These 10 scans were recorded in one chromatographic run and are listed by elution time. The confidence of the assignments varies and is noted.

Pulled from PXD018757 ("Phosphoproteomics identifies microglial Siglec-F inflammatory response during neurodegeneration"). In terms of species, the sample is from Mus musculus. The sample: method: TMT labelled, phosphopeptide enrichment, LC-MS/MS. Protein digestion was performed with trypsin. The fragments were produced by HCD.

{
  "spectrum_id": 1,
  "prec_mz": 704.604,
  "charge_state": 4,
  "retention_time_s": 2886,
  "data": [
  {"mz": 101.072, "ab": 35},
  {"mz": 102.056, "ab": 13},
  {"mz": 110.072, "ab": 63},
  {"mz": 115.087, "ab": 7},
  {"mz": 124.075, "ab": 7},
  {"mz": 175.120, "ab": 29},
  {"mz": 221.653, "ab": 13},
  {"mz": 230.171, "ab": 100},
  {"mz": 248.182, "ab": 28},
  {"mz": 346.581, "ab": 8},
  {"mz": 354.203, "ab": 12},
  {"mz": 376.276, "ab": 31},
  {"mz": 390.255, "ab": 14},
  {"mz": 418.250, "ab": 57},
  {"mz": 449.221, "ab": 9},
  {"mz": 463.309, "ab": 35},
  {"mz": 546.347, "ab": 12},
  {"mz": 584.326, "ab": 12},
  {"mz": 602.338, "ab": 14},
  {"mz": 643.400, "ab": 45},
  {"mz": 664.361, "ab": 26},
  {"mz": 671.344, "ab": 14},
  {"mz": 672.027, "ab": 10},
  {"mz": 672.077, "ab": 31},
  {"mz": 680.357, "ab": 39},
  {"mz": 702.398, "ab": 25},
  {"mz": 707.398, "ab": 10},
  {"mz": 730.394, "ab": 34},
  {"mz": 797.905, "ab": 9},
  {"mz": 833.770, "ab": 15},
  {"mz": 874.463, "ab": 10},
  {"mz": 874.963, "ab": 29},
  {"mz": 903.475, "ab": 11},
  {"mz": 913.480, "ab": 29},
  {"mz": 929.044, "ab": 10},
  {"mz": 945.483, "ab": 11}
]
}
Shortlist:
1. (+229.16)-STPSQVTSEEK(+229.16)DGHS(+79.97)PM(+15.99)SK(+229.16) (probable)
Fragment annotation: y(1) = 376.276 | y(2) = 463.309 | y(4) = 707.398 | y(4)^2+ = 354.203 | b(2) = 418.250 | b(4) = 602.338 | b(5) = 730.394 | b(12)^2+ = 874.463 | y(3)-CH4SO = 546.347 | y(4)-CH4SO = 643.400 | b(4)-H2O = 584.326 | b(7)-NH3 = 913.480 | a(2) = 390.255 | a(5) = 702.398 | immonium Q = 101.072 | immonium E = 102.056 | immonium H = 110.072 | tag ion = 230.171

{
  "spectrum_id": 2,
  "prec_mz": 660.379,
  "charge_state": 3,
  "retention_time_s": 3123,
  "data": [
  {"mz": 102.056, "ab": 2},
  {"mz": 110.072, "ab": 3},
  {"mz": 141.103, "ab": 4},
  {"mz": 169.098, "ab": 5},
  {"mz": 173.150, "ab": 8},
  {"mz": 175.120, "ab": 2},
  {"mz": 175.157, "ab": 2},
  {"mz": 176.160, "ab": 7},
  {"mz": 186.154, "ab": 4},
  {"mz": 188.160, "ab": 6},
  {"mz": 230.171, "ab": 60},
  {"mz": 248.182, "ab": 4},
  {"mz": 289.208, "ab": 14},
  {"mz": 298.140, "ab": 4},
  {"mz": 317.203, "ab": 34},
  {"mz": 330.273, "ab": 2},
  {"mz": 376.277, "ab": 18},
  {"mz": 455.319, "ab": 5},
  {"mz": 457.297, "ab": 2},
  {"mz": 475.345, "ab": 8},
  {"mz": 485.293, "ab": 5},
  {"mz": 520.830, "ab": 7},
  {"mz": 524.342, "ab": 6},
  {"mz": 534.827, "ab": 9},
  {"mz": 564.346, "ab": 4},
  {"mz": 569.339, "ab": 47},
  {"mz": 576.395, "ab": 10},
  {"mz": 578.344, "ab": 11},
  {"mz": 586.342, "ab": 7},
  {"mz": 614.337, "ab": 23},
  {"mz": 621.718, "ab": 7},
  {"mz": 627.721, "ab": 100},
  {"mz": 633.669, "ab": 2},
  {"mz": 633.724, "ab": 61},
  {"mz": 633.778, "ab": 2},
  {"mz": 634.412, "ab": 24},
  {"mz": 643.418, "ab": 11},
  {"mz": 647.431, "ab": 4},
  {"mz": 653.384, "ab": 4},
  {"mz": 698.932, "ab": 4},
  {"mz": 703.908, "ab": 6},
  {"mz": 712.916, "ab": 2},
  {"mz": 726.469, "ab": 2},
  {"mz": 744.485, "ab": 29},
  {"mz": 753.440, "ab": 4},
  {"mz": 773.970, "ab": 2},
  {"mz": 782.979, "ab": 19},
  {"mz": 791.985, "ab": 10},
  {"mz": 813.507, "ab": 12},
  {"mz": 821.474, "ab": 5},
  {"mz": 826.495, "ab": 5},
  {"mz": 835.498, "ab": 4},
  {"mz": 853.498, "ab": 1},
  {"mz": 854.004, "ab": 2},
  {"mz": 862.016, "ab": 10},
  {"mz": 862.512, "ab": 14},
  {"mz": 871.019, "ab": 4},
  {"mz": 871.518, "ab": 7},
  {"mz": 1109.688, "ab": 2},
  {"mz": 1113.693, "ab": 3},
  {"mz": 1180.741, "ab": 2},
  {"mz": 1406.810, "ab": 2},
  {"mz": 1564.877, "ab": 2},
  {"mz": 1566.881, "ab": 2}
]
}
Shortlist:
1. (+229.16)-SPAEPK(+229.16)S(+79.97)PATVK(+229.16) (confident)
Fragment annotation: y(1) = 376.277 | y(2) = 475.345 | y(3) = 576.395 | y(4) = 647.431 | y(5) = 744.485 | b(1) = 317.203 | b(3) = 485.293 | b(4) = 614.337 | b(6)^2+ = 534.827 | y(5)-H2O = 726.469 | y(6)-H3PO4 = 813.507 | y(8)-H3PO4^2+ = 634.412 | y(9)-H3PO4^2+ = 698.932 | y(11)-H3PO4^2+ = 782.979 | b(7)-H3PO4^2+ = 569.339 | b(9)-H3PO4^2+ = 653.384 | b(10)-H3PO4 = 1406.810 | b(10)-H3PO4^2+ = 703.908 | b(11)-H3PO4^2+ = 753.440 | a(1) = 289.208 | a(3) = 457.297 | a(4) = 586.342 | precursor-H3PO4^3+ = 627.721 | int PA-CO = 141.103 | int PA = 169.098 | int PAE = 298.140 | int PK(+229.16) = 455.319 | immonium E = 102.056 | tag ion = 230.171

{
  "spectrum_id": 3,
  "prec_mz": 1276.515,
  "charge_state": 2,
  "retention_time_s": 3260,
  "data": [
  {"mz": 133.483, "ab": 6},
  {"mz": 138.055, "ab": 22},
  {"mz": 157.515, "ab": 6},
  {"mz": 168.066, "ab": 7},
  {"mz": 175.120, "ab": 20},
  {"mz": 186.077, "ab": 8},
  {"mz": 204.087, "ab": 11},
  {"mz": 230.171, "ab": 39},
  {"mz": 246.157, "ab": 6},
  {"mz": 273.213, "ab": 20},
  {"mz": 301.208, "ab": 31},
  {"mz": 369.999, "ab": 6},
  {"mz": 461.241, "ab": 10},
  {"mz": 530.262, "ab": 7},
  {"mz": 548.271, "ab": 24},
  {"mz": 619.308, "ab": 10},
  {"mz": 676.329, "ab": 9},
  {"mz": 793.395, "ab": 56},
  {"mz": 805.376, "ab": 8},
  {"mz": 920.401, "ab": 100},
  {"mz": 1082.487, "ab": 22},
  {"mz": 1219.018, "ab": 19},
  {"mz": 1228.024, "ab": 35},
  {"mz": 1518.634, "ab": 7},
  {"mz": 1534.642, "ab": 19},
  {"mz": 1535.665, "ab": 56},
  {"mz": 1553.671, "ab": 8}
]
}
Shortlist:
1. (+229.16)-AC(+57.02)SAGEDPNGS(+79.97)DSSDSAFQNAR (probable)
Fragment annotation: y(1) = 175.120 | y(2) = 246.157 | y(7) = 793.395 | y(10) = 1082.487 | b(1) = 301.208 | b(2) = 461.241 | b(3) = 548.271 | b(4) = 619.308 | b(5) = 676.329 | b(6) = 805.376 | b(7) = 920.401 | y(15)-H3PO4 = 1534.642 | b(3)-H2O = 530.262 | a(1) = 273.213 | tag ion = 230.171

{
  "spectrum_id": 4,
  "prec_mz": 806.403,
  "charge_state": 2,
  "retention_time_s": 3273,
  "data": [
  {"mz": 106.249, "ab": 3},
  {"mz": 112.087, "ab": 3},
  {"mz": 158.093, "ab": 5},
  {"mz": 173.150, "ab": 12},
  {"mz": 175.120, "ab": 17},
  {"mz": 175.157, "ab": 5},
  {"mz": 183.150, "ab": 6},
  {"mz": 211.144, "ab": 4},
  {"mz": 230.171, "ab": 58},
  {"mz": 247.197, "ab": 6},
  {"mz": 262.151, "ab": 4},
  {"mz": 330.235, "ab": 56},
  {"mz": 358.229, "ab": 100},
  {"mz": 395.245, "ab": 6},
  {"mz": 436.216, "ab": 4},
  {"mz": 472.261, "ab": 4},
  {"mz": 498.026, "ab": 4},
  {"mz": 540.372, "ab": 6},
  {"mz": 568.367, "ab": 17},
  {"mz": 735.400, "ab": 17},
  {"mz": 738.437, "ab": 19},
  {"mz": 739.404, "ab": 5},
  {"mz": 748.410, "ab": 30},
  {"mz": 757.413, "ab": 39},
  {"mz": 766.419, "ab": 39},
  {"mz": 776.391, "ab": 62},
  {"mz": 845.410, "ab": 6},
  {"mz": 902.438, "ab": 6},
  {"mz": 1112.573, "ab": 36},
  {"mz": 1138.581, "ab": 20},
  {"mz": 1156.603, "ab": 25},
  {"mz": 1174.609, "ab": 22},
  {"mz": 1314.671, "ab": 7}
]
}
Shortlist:
1. (+229.16)-QPLTS(+79.97)PGSVSSSR (probable)
Fragment annotation: y(1) = 175.120 | y(2) = 262.151 | y(4) = 436.216 | y(8) = 776.391 | b(1) = 358.229 | b(3) = 568.367 | y(1)-NH3 = 158.093 | y(9)-H3PO4 = 845.410 | y(12)-H3PO4 = 1156.603 | b(5)-H3PO4 = 738.437 | a(1) = 330.235 | a(3) = 540.372 | precursor-H3PO4^2+ = 757.413 | int PL-CO = 183.150 | int PL = 211.144 | immonium R-NH3 = 112.087 | tag ion = 230.171

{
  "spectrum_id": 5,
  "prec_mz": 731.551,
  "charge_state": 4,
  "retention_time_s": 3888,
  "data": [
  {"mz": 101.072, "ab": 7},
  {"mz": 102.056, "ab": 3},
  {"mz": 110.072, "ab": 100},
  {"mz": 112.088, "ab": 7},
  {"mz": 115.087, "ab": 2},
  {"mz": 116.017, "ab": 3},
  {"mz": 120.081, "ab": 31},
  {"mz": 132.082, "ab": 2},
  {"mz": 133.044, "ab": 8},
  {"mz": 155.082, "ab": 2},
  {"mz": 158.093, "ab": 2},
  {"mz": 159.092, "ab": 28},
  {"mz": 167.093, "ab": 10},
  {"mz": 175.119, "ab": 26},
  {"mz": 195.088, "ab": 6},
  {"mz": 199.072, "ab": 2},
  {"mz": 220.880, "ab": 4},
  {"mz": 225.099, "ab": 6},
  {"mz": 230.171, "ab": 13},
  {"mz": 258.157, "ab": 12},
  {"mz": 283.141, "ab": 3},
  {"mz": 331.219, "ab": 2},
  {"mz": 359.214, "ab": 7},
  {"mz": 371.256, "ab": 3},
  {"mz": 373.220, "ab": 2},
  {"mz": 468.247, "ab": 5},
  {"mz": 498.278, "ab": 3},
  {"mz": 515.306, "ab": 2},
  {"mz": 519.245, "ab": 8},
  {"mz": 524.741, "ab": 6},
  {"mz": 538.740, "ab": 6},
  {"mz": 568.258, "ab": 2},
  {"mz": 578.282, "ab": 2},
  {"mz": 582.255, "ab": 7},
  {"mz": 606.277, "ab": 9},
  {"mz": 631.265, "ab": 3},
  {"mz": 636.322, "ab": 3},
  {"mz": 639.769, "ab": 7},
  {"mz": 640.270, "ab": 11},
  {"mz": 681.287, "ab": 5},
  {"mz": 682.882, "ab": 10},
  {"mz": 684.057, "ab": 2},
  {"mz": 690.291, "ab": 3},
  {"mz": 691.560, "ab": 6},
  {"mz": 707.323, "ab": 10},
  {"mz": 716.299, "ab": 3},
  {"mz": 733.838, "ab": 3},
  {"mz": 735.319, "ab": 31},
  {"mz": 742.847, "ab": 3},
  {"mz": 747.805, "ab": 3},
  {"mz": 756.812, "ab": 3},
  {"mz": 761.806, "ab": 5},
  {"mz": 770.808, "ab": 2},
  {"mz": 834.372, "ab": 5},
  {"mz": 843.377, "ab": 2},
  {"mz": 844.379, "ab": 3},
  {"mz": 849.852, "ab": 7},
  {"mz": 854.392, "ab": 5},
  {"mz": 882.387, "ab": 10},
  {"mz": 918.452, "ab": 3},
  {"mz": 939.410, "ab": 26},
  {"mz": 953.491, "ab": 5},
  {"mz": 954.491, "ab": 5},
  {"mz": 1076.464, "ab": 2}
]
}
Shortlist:
1. (+229.16)-EC(+57.02)SEFGHSDTC(+57.02)WM(+15.99)PGQSS(+79.97)PSRR (likely)
2. (+229.16)-EC(+57.02)SEFGHSDTC(+57.02)WM(+15.99)PGQS(+79.97)SPSRR (unlikely)
3. (+229.16)-EC(+57.02)SEFGHSDT(+79.97)C(+57.02)WM(+15.99)PGQSSPSRR (unlikely)
Fragment annotation, taking the likeliest candidate: y(1) = 175.119 | y(2) = 331.219 | y(4) = 515.306 | y(4)^2+ = 258.157 | b(1) = 359.214 | b(2) = 519.245 | b(3) = 606.277 | b(4) = 735.319 | b(5) = 882.387 | b(6) = 939.410 | b(7) = 1076.464 | b(7)^2+ = 538.740 | b(8)^2+ = 582.255 | b(9)^2+ = 639.769 | b(10)^2+ = 690.291 | y(1)-NH3 = 158.093 | y(4)-NH3 = 498.278 | y(9)-H3PO4 = 953.491 | b(10)-H2O^2+ = 681.287 | a(3) = 578.282 | a(4) = 707.323 | a(5) = 854.392 | int PG = 155.082 | int GH-CO = 167.093 | int GH = 195.088 | int HS = 225.099 | int PGQ = 283.141 | immonium Q = 101.072 | immonium E = 102.056 | immonium H = 110.072 | immonium R-NH3 = 112.088 | immonium F = 120.081 | immonium C(cam) = 133.044 | immonium W = 159.092 | tag ion = 230.171 | y(9)-H3PO4 13C = 954.491

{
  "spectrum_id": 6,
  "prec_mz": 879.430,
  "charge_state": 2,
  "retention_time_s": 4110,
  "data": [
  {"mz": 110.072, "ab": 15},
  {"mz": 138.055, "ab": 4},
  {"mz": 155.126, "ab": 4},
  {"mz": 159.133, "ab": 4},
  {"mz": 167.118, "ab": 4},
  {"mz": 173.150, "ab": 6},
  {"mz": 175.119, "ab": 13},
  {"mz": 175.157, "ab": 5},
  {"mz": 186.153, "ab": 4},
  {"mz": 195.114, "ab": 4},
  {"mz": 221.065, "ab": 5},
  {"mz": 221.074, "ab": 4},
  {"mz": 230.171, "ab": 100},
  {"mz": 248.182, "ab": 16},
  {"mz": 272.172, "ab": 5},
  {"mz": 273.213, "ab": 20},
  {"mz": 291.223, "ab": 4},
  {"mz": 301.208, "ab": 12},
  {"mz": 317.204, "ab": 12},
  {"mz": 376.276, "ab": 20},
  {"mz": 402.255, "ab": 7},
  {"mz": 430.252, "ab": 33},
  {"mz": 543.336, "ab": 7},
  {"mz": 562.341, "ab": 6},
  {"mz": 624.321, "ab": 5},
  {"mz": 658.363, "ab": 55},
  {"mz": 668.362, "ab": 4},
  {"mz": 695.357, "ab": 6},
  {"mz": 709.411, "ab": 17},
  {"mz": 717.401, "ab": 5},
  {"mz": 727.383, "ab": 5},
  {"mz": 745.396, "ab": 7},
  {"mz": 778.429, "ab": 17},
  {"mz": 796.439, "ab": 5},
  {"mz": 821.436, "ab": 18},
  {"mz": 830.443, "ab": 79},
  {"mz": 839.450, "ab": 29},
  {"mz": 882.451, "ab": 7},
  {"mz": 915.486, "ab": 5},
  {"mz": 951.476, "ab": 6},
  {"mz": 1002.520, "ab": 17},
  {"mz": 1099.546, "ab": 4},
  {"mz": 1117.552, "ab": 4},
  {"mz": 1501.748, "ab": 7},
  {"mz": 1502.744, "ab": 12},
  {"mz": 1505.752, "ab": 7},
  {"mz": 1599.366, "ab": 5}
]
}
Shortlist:
1. (+229.16)-AEIDSHS(+79.97)FGEK(+229.16) (confident)
Fragment annotation: y(1) = 376.276 | y(3) = 562.341 | y(4) = 709.411 | b(1) = 301.208 | b(2) = 430.252 | b(3) = 543.336 | b(4) = 658.363 | b(5) = 745.396 | b(6) = 882.451 | y(5)-H3PO4 = 778.429 | y(6)-H3PO4 = 915.486 | y(7)-H3PO4 = 1002.520 | y(8)-H3PO4 = 1117.552 | b(5)-H2O = 727.383 | b(7)-H3PO4 = 951.476 | a(1) = 273.213 | a(2) = 402.255 | a(5) = 717.401 | precursor-H3PO4^2+ = 830.443 | immonium H = 110.072 | tag ion = 230.171

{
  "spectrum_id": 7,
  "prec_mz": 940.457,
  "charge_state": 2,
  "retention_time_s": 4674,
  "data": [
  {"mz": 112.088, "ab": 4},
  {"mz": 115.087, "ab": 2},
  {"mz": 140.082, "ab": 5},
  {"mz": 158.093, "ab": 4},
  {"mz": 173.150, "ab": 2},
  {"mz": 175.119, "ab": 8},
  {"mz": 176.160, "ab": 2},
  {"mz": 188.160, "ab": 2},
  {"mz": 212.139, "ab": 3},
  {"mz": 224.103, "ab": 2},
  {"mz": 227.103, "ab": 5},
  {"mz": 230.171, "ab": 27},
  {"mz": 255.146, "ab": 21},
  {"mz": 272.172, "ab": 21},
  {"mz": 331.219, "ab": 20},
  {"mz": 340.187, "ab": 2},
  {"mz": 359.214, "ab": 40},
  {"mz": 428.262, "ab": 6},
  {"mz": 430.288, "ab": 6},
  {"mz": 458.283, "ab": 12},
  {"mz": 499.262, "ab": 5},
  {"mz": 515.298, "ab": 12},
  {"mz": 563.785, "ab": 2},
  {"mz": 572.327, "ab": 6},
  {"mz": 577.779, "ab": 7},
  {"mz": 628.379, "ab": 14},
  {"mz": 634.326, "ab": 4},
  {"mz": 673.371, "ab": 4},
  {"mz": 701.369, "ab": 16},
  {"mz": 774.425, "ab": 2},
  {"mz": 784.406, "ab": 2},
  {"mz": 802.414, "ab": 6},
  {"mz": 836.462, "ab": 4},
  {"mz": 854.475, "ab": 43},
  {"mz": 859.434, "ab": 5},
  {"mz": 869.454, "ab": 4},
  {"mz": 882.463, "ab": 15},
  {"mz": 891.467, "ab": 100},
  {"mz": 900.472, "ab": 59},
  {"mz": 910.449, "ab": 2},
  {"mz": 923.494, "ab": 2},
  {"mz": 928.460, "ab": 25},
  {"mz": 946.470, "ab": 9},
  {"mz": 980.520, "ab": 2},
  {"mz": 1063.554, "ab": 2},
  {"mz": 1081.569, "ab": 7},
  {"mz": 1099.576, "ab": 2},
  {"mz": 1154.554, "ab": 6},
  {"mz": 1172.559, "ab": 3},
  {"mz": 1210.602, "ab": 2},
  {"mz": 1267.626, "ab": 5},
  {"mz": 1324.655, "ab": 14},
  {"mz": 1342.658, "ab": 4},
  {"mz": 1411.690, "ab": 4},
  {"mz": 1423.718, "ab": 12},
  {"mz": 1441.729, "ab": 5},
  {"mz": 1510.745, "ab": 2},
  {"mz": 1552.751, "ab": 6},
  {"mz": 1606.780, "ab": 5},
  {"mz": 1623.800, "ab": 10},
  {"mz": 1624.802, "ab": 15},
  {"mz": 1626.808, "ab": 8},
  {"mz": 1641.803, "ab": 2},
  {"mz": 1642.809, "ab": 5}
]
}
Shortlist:
1. (+229.16)-EVGGETGS(+79.97)PELSGVPR (confident)
Fragment annotation: y(1) = 175.119 | y(2) = 272.172 | y(4) = 428.262 | y(6) = 628.379 | y(8) = 854.475 | b(1) = 359.214 | b(2) = 458.283 | b(3) = 515.298 | b(4) = 572.327 | b(5) = 701.369 | b(6) = 802.414 | b(7) = 859.434 | y(1)-NH3 = 158.093 | y(2)-NH3 = 255.146 | y(8)-H2O = 836.462 | y(9)-H3PO4 = 923.494 | y(10)-H3PO4 = 980.520 | y(11)-H3PO4 = 1081.569 | y(12)-H3PO4 = 1210.602 | y(14)-H3PO4 = 1324.655 | y(15)-H3PO4 = 1423.718 | b(6)-H2O = 784.406 | b(8)-H3PO4 = 928.460 | b(10)-H3PO4 = 1154.554 | b(13)-H3PO4 = 1411.690 | a(1) = 331.219 | a(2) = 430.288 | a(5) = 673.371 | a(6) = 774.425 | precursor-H3PO4^2+ = 891.467 | int PE = 227.103 | int PEL = 340.187 | immonium R-NH3 = 112.088 | tag ion = 230.171

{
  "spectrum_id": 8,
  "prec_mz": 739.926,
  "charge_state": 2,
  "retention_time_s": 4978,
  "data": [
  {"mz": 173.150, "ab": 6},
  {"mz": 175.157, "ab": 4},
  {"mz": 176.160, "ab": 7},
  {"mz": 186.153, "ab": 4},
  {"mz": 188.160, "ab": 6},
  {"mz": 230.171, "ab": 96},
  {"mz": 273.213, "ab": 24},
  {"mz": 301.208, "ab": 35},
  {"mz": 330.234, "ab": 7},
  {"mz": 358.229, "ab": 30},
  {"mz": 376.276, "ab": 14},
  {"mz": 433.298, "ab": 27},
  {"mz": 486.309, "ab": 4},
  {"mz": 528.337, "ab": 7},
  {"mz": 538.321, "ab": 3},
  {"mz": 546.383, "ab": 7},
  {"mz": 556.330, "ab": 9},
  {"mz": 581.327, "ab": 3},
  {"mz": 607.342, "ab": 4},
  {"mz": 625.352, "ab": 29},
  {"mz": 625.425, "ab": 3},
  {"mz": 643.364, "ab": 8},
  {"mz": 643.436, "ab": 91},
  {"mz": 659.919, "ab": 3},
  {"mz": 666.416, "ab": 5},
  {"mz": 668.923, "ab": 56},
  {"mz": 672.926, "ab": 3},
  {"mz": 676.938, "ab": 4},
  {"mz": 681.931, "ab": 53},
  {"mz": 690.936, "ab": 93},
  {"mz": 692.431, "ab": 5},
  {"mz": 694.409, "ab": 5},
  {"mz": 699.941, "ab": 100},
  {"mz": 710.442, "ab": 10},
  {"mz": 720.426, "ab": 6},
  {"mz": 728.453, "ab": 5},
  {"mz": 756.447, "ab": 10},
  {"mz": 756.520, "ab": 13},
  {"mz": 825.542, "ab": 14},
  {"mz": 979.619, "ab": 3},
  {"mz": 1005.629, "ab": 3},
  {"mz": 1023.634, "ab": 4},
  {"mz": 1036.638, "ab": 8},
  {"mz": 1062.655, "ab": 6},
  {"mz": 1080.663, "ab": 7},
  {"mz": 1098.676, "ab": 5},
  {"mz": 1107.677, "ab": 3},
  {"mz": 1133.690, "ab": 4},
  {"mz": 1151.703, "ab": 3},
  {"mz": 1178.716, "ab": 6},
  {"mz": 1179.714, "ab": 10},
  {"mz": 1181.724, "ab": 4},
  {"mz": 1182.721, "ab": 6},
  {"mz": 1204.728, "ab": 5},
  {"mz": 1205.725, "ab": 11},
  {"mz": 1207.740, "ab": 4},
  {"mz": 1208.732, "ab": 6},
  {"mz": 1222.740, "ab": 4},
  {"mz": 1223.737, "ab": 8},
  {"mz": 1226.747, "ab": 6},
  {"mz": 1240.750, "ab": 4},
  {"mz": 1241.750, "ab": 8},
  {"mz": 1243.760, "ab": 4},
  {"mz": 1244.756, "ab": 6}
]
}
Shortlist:
1. (+229.16)-AGPTS(+79.97)LPLGK(+229.16) (confident)
Fragment annotation: y(1) = 376.276 | y(2) = 433.298 | y(3) = 546.383 | y(4) = 643.436 | y(5) = 756.520 | b(1) = 301.208 | b(2) = 358.229 | b(4) = 556.330 | y(4)-H2O = 625.425 | y(6)-H3PO4 = 825.542 | y(8)-H3PO4 = 1023.634 | y(9)-H3PO4 = 1080.663 | b(4)-H2O = 538.321 | b(5)-H3PO4 = 625.352 | a(1) = 273.213 | a(2) = 330.234 | a(4) = 528.337 | precursor-H3PO4^2+ = 690.936 | tag ion = 230.171

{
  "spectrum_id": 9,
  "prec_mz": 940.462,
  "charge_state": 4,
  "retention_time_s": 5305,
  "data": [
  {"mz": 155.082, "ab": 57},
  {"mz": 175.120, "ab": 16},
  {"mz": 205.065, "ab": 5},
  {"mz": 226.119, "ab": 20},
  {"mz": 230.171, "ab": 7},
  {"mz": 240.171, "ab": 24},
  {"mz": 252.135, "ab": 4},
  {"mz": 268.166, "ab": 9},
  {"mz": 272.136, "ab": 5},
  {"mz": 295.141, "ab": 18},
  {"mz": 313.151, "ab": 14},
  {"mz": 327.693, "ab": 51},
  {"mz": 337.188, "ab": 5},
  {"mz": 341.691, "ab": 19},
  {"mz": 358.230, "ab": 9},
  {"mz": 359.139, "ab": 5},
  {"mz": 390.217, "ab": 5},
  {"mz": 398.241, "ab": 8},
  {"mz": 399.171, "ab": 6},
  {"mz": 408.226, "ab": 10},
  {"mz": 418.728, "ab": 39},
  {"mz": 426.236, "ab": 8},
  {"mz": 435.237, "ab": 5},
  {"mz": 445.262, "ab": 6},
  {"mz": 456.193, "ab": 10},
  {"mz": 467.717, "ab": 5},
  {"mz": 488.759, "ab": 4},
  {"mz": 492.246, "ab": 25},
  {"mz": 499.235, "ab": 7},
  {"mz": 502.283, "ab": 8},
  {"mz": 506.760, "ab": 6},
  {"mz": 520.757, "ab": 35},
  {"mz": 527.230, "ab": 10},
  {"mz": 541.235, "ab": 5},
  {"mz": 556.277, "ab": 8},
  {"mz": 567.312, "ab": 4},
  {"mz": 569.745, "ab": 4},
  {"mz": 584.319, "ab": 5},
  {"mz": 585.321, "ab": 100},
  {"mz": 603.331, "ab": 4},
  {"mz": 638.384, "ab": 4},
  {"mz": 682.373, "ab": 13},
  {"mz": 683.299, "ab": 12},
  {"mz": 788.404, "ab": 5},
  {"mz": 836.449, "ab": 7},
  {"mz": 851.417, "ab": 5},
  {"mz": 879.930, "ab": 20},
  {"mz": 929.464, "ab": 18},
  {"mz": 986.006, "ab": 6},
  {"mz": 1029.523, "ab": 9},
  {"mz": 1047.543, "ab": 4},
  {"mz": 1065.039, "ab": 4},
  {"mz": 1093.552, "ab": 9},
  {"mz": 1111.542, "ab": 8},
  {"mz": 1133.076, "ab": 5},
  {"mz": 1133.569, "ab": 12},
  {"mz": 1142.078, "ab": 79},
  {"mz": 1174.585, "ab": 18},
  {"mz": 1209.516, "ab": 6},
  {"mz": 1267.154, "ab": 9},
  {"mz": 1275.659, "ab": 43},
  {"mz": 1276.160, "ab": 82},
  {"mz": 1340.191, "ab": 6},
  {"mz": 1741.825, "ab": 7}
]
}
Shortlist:
1. (+229.16)-QSGT(+79.97)PPGM(+15.99)GAPGIPGASIVGGAGGREPSTTSGGGQLNR (probable)
Fragment annotation: y(1) = 175.120 | y(8) = 788.404 | y(12) = 1174.585 | y(18)^2+ = 851.417 | y(19)^2+ = 879.930 | y(20)^2+ = 929.464 | y(21)^2+ = 986.006 | y(22)^2+ = 1029.523 | y(23)^2+ = 1065.039 | y(24)^2+ = 1093.552 | y(25)^2+ = 1142.078 | y(28)^2+ = 1275.659 | b(1) = 358.230 | b(2) = 445.262 | b(3) = 502.283 | b(4) = 683.299 | b(10) = 1209.516 | y(2)-NH3 = 272.136 | y(19)-NH3 = 1741.825 | y(25)-H2O^2+ = 1133.076 | y(25)-NH3^2+ = 1133.569 | y(28)-NH3^2+ = 1267.154 | b(4)-H3PO4 = 585.321 | b(5)-H3PO4 = 682.373 | b(7)-H3PO4 = 836.449 | b(10)-H3PO4 = 1111.542 | int PG = 155.082 | int GM(+15.99) = 205.065 | int GAP = 226.119 | int PPG = 252.135 | int PGI = 268.166 | int PGAS = 313.151 | int PGM(+15.99)G = 359.139 | int PPGM(+15.99) = 399.171 | int PGASI = 426.236 | int PPGM(+15.99)G = 456.193 | int PPGM(+15.99)GA = 527.230 | tag ion = 230.171 | y(28)^2+ 13C = 1276.160

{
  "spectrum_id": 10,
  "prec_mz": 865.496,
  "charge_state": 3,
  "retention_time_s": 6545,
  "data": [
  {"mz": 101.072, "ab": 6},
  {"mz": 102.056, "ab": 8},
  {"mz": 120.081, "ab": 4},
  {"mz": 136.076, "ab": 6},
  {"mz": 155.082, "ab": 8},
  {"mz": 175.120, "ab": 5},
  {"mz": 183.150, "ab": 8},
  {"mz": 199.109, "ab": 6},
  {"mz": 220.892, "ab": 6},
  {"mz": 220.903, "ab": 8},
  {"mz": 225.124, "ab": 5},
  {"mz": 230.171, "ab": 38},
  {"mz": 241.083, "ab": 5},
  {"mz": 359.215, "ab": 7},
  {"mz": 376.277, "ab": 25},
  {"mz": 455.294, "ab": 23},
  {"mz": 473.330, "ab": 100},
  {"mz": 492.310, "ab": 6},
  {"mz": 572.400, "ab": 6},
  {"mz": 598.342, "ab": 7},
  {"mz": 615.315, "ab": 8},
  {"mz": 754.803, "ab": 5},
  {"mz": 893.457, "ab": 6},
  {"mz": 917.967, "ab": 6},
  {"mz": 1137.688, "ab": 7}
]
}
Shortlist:
1. (+229.16)-RS(+79.97)PLATPTGGPLPGPGGSLVPK(+229.16) (likely)
2. (+229.16)-RSPLAT(+79.97)PTGGPLPGPGGSLVPK(+229.16) (unlikely)
Fragment annotation, taking the likeliest candidate: y(1) = 376.277 | y(2) = 473.330 | y(3) = 572.400 | y(8)^2+ = 492.310 | y(10) = 1137.688 | b(2)-H3PO4 = 455.294 | b(10)-H2O^2+ = 615.315 | int GP = 155.082 | int TP = 199.109 | tag ion = 230.171